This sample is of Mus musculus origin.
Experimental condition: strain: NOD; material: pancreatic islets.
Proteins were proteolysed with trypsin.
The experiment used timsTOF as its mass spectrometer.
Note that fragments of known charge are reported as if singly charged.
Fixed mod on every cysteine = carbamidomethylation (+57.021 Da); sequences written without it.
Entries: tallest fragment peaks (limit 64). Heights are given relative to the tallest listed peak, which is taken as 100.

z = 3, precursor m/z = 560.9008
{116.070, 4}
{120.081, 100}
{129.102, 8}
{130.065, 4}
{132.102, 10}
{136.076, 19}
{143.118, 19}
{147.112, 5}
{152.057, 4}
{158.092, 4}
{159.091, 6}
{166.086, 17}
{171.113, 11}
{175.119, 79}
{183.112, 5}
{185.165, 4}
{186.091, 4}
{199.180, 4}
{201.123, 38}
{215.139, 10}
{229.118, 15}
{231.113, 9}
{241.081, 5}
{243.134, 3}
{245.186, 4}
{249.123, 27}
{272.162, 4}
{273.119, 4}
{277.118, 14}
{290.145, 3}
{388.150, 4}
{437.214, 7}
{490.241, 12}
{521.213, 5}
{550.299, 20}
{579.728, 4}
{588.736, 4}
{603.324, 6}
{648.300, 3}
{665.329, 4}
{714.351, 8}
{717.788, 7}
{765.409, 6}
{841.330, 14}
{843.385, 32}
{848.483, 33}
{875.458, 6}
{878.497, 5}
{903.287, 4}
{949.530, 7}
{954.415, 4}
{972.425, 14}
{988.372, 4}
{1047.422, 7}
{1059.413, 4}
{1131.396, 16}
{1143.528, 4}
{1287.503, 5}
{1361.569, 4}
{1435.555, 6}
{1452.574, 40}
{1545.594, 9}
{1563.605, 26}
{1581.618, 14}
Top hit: VEFEELCADLFDR + a calcium ion in place of two protons (+37.947 Da) (site open) (prob. 0.90)
Assigned peaks: imm. F at 120.081 | y1+ at 175.119 | y11+ at 1452.574 | a2+ at 201.123 | int. EF-CO at 249.123 | y12-H2O+ at 1563.605 | y4+ at 550.299 | b9+ at 1131.396 | b2+ at 229.118 | int. EF at 277.118 | y12+ at 1581.618 | y3+ at 437.214 | y11-H2O++ at 717.788 | y11-NH3+ at 1435.555 | y10-H2O+ at 1287.503 | y9-H2O++ at 579.728 | y1-NH3+ at 158.092 | y2-NH3+ at 273.119 | y9++ at 588.736 | y5+ at 665.329 | y2+ at 290.145 | y5-NH3+ at 648.300